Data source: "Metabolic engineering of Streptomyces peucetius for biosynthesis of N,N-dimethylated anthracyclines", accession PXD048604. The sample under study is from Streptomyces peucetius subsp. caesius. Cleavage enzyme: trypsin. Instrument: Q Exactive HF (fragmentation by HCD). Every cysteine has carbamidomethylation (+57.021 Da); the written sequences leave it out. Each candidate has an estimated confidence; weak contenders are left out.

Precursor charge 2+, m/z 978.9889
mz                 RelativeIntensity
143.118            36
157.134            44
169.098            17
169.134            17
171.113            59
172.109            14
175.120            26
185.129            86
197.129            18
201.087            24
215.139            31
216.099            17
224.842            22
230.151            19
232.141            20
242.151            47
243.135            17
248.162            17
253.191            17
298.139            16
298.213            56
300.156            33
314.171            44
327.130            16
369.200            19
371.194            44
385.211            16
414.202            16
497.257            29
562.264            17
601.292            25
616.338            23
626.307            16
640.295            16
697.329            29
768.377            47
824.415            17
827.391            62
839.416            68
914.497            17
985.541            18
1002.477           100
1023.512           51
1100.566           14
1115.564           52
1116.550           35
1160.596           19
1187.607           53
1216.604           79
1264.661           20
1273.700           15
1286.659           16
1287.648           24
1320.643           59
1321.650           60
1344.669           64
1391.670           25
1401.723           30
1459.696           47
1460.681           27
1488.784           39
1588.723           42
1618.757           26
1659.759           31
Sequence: ALLAEDGATLYAAAEQHGR (very likely)
Modifications: none | Bonds covered: 15 of 18 | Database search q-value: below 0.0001
Peak assignments: a(2) at 157.134, y(1) at 175.120, b(2) at 185.129, TL-H2O internal at 197.129, AE internal at 201.087, TL internal at 215.139, y(2) at 232.141, b(3) at 298.213, LAE internal at 314.171, y(3) at 369.200, y(4) at 497.257, y(5) at 626.307, y(7) at 768.377, b(9)-H2O at 824.415, y(8) at 839.416, y(9) at 1002.477, b(11)-H2O at 1100.566, y(10) at 1115.564, y(11) at 1216.604, y(12) at 1287.648, y(13) at 1344.669, y(14) at 1459.696
Further peaks fit a co-eluting peptide: AVAVGCDVSDAAQVEAAVAR [z=2] - b(2) at 171.113, b(3) at 242.151, y(6) at 616.338, y(10) at 985.541, y(12) at 1187.607, y(16) at 1618.757